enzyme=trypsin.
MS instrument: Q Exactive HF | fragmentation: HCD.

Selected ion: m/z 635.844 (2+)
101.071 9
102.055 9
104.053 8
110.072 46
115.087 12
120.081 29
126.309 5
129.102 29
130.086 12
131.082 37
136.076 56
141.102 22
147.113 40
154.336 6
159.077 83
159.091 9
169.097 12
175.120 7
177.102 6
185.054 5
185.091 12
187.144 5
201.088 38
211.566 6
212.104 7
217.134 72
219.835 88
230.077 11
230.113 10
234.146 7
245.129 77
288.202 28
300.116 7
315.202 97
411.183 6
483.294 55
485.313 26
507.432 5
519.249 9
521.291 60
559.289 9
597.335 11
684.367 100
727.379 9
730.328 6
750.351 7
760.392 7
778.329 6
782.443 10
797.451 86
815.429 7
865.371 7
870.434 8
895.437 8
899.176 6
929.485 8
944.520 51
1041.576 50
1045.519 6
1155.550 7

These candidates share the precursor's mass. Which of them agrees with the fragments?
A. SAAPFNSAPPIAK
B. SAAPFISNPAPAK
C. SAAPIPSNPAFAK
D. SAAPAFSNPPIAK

Which one? B, SAAPFISNPAPAK. b and y ion matches: 7 for A, 11 for B, 6 for C and 6 for D.

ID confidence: near certain
Annotated peaks: 120.081 = imm F, 129.102 = y1-H2O, 130.086 = y1-NH3, 131.082 = a2, 141.102 = internal-AP-CO, 147.113 = y1, 159.077 = b2, 169.097 = internal-AP, 212.104 = b3-H2O, 217.134 = internal-PF-CO, 230.113 = b3, 245.129 = internal-PF, 315.202 = y3, 483.294 = y5, 521.291 = y10(2+), 559.289 = internal-PFISN, 597.335 = y6, 684.367 = y7, 797.451 = y8, 944.520 = y9, 1041.576 = y10